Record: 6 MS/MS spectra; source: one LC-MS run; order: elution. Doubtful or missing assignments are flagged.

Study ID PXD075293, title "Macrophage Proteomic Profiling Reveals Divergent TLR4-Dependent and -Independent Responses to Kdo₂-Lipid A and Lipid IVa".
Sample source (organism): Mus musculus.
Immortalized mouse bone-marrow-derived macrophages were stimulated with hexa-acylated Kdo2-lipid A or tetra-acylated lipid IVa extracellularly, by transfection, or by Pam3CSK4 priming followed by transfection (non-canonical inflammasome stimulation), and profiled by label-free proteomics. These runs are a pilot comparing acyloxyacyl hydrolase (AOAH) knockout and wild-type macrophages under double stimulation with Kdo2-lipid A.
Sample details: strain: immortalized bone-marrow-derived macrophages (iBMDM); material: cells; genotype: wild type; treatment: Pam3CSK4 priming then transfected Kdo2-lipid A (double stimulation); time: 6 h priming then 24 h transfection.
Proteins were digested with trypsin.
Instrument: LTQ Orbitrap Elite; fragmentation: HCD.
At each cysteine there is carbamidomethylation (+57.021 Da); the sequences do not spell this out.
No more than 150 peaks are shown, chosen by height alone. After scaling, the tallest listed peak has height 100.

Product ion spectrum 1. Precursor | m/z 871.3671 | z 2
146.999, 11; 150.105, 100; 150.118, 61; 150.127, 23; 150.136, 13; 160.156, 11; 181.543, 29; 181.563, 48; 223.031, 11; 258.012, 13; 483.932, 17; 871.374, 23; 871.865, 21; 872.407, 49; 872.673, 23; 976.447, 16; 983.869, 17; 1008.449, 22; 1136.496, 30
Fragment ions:
- y8, 1008.45
- y9, 1136.50
Ranked matches:
* TEEM[Oxidation]VQTEEM[Oxidation]ETPR: toss-up

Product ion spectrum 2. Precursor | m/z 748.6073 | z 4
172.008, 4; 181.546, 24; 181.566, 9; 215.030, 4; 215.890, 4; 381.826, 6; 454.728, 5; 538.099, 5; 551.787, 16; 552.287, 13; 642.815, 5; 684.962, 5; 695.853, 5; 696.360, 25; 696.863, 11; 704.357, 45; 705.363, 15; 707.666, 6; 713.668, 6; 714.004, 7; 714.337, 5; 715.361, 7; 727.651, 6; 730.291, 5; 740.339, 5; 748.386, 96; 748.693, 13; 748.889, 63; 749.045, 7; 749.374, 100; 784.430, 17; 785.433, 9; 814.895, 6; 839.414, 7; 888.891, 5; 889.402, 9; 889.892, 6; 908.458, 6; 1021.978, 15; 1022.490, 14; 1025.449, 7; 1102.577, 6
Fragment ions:
- y9^2, 454.73
- y11^2, 551.79
- y11^2 M+1, 552.29
- b16^2, 888.89
- y9, 908.46
- y11, 1102.58
Ranked matches:
* IHPQSQPQEDTSPESDIPPPPNSSPPGR: toss-up

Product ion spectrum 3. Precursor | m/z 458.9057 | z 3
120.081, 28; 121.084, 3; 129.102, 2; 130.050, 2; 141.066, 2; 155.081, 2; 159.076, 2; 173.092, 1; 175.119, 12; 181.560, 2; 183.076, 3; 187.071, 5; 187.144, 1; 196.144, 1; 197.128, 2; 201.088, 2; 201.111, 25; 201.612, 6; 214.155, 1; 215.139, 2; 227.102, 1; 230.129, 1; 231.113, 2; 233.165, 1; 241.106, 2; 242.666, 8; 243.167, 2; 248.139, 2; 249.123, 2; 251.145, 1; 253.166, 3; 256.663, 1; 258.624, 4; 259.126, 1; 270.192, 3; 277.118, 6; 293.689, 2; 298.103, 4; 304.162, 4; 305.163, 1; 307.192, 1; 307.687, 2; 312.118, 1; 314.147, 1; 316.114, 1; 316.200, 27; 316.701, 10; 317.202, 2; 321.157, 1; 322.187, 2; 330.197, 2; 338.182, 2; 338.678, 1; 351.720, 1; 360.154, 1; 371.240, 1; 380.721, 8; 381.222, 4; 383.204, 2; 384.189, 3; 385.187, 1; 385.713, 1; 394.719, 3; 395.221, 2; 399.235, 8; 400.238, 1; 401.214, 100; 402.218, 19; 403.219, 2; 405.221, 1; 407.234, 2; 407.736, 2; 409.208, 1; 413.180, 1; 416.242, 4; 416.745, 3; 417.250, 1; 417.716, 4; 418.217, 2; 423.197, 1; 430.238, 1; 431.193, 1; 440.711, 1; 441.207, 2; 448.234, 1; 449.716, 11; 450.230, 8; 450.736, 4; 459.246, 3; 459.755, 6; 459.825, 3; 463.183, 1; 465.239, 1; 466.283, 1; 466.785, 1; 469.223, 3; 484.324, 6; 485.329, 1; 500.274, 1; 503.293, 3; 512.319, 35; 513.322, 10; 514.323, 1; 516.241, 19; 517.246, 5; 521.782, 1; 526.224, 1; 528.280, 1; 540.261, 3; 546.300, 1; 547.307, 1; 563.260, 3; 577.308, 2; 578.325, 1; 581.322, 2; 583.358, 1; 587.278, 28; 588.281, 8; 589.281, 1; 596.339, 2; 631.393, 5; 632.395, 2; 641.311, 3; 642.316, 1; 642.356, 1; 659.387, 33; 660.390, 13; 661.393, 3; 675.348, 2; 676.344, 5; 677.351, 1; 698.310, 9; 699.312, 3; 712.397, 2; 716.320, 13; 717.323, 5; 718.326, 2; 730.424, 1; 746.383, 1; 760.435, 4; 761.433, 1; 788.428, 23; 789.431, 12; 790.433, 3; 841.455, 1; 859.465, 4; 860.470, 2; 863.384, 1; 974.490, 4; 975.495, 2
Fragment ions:
- immonium F, 120.08
- immonium F M+1, 121.08
- internal-AD-28, 159.08
- internal-EA-28, 173.09
- y1, 175.12
- internal-EA-18, 183.08
- internal-AD, 187.07
- internal-EA, 201.09
- y3^2, 201.11
- y3^2 M+1, 201.61
- internal-PE, 227.10
- internal-FE-28, 249.12
- b2-17, 253.17
- b4^2, 256.66
- y4^2, 258.62
- y4^2 M+1, 259.13
- b2, 270.19
- internal-FE, 277.12
- internal-EAD-18, 298.10
- y2, 304.16
- y2 M+1, 305.16
- internal-EAD, 316.11
- b5^2, 330.20
- a3, 371.24
- y3-18, 383.20
- y3-17, 384.19
- b6-18^2, 385.71
- b6^2, 394.72
- b6^2 M+1, 395.22
- b3, 399.24
- b3 M+1, 400.24
- y3, 401.21
- y3 M+1, 402.22
- y3 M+2, 403.22
- y7-18^2, 423.20
- b7^2, 430.24
- internal-FEAD, 463.18
- a4, 484.32
- a4 M+1, 485.33
- b4, 512.32
- b4 M+1, 513.32
- b4 M+2, 514.32
- y4, 516.24
- y4 M+1, 517.25
- internal-RELF, 546.30
- internal-RELF M+1, 547.31
- y5, 587.28
- y5 M+1, 588.28
- y5 M+2, 589.28
- a5, 631.39
- a5 M+1, 632.40
- b5-17, 642.36
- b5, 659.39
- b5 M+1, 660.39
- b5 M+2, 661.39
- y6-18, 698.31
- y6-18 M+1, 699.31
- y6, 716.32
- y6 M+1, 717.32
- y6 M+2, 718.33
- a6, 760.44
- a6 M+1, 761.43
- b6, 788.43
- b6 M+1, 789.43
- b6 M+2, 790.43
- b7-18, 841.46
- b7, 859.47
- b7 M+1, 860.47
- y7, 863.38
- b8, 974.49
- b8 M+1, 975.50
Ranked matches:
* LRELFEADPER: near certain
Chemical formula: C60H95N17O20; Matched intensity: 72%; Residues the ladder does not order: L1-R2

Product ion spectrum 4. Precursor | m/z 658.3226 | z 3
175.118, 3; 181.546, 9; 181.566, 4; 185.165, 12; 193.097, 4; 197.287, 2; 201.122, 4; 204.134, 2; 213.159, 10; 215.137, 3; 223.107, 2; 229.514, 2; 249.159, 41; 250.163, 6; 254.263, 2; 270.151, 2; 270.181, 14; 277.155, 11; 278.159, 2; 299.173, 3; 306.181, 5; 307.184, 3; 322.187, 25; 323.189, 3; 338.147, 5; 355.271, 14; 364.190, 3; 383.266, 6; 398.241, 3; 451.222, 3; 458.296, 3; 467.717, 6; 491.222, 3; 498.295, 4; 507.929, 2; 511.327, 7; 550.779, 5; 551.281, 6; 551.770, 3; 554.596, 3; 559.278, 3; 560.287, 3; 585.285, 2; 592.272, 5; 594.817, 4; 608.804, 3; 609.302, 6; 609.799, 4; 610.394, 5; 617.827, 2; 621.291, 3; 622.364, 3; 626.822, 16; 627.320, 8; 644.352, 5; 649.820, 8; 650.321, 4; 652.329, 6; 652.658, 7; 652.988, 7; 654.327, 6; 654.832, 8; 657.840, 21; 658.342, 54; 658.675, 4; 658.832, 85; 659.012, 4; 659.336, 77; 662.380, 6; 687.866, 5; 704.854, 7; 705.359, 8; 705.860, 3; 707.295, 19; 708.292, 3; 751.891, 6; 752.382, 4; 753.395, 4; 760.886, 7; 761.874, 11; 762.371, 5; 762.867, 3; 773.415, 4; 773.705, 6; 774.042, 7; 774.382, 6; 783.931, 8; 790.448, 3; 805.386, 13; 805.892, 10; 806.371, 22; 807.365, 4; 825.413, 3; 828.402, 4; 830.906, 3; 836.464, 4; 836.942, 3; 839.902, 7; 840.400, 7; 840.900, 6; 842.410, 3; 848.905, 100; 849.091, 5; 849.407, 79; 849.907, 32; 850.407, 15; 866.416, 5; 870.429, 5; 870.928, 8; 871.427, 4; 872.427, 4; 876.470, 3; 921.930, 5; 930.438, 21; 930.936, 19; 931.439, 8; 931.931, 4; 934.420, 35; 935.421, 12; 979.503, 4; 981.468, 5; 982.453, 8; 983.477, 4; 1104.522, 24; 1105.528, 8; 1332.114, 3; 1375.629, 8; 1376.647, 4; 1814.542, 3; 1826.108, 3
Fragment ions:
- y1, 175.12
- a2, 249.16
- a2 M+1, 250.16
- b2, 277.16
- b2 M+1, 278.16
- y2, 322.19
- y2 M+1, 323.19
- b3, 364.19
- b4, 451.22
- y11^2, 654.33
- y11^2 M+1, 654.83
- y12^2, 704.85
- y12^2 M+1, 705.36
- y12^2 M+2, 705.86
- y13^2, 761.87
- y13^2 M+1, 762.37
- y13^2 M+2, 762.87
- y14^2, 805.39
- y14^2 M+1, 805.89
- y15-18^2, 839.90
- y15-18^2 M+1, 840.40
- y15-18^2 M+2, 840.90
- y15^2, 848.91
- y15^2 M+1, 849.41
- y15^2 M+2, 849.91
- y15^2 M+3, 850.41
- y16-17^2, 921.93
- y16^2, 930.44
- y16^2 M+1, 930.94
- y16^2 M+2, 931.44
Ranked matches:
* IYSSNTSSTVWGRPDFR: near certain
Chemical formula: C87H129N25O28; Matched intensity: 37%; Source protein: Cis-aconitate decarboxylase (Acod1, P54987); Residues the ladder does not order: S7-D15
Probably co-isolated: VLGIQVDTDGSGR, charge 2, m/z 658.84; its peaks: b2 213.16, b3 270.18, b4 383.27, y5 491.22, b5 511.33, y6 592.27, b6 610.39, y7 707.30, y9 934.42, y11 1104.52

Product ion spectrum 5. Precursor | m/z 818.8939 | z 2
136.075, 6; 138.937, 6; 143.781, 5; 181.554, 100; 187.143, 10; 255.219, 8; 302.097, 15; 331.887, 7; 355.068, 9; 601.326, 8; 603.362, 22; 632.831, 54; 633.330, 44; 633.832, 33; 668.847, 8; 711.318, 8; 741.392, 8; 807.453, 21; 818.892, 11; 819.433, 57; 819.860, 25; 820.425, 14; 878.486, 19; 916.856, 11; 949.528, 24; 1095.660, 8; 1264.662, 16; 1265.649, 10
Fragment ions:
- b3, 302.10
- y5, 603.36
- y12^2, 632.83
- y12^2 M+1, 633.33
- y12^2 M+2, 633.83
- y7, 807.45
- precursor^2, 818.89
- y8, 878.49
- y9, 949.53
- y12, 1264.66
Ranked matches:
* ADDAPAM[Oxidation]AAGFPFALR: very likely
Chemical formula: C73H109N19O22S; Matched intensity: 46%; Source protein: CCAAT/enhancer-binding protein beta (Cebpb, P28033); Residues the ladder does not order: A1-D3, P5-M7, G10-F11, P12-R16

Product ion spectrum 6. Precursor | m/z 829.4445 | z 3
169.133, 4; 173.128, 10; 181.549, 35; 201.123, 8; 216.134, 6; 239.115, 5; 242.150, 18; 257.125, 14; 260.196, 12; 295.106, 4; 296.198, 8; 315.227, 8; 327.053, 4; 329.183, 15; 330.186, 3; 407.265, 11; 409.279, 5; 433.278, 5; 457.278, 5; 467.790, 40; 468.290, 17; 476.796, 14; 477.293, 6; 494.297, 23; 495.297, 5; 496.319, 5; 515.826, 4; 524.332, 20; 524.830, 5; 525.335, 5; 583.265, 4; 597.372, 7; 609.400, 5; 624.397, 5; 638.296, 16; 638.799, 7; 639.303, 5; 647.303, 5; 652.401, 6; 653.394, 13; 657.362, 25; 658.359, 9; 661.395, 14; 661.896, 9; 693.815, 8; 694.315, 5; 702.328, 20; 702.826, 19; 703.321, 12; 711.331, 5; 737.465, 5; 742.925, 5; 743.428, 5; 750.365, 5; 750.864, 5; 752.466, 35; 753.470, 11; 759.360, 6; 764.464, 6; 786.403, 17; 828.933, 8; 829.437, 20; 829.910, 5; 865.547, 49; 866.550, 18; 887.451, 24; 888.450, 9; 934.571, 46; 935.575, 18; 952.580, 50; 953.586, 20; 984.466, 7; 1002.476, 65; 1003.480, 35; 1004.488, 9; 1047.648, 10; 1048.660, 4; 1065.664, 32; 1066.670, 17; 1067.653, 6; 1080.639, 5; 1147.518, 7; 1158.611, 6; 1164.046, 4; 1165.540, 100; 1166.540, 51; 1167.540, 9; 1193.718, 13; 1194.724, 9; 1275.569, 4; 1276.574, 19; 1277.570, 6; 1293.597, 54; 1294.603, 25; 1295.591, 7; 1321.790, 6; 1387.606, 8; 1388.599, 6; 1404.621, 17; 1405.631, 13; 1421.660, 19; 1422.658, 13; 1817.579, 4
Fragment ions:
- internal-LS-28, 173.13
- internal-LS, 201.12
- internal-SK, 216.13
- b3, 242.15
- internal-QQ, 257.13
- y2, 260.20
- internal-PVV, 296.20
- b4, 329.18
- b4 M+1, 330.19
- y3, 407.27
- internal-PVVL, 409.28
- b9^2, 433.28
- b5, 457.28
- b10-18^2, 467.79
- b10-18^2 M+1, 468.29
- b10^2, 476.80
- b10^2 M+1, 477.29
- y4, 494.30
- y4 M+1, 495.30
- b11-18^2, 524.33
- b11-18^2 M+1, 524.83
- b11-18^2 M+2, 525.34
- b12^2, 597.37
- internal-PVVLSL, 609.40
- y10-18^2, 638.30
- y10-18^2 M+1, 638.80
- y10-18^2 M+2, 639.30
- y10^2, 647.30
- b7, 653.39
- y5, 657.36
- b13^2, 661.40
- b13^2 M+1, 661.90
- y11-18^2, 702.33
- y11-18^2 M+1, 702.83
- y11^2, 711.33
- b14^2, 742.93
- b14^2 M+1, 743.43
- b8, 752.47
- b8 M+1, 753.47
- y12-17^2, 759.36
- y6, 786.40
- b9, 865.55
- b9 M+1, 866.55
- y7, 887.45
- y7 M+1, 888.45
- b10-18, 934.57
- b10-18 M+1, 935.58
- b10, 952.58
- b10 M+1, 953.59
- y8-18, 984.47
- y8, 1002.48
- y8 M+1, 1003.48
- y8 M+2, 1004.49
- b11-18, 1047.65
- b11-18 M+1, 1048.66
- b11, 1065.66
- b11 M+1, 1066.67
- y9-18, 1147.52
- y20^2, 1158.61
- y9, 1165.54
- y9 M+1, 1166.54
- y9 M+2, 1167.54
- b12, 1193.72
- b12 M+1, 1194.72
- y10-17, 1276.57
- y10-17 M+1, 1277.57
- y10, 1293.60
- y10 M+1, 1294.60
- b13, 1321.79
- y11-17, 1404.62
- y11-17 M+1, 1405.63
- y11, 1421.66
- y11 M+1, 1422.66
Ranked matches:
* GLASKPVVLSLQQYDTEYSFLK: near certain
Chemical formula: C115H180N26O35; Matched intensity: 86%; Source protein: E3 ubiquitin-protein ligase RNF213 (Rnf213, E9Q555); Residues the ladder does not order: G1-L2, P6-V7, L21-K22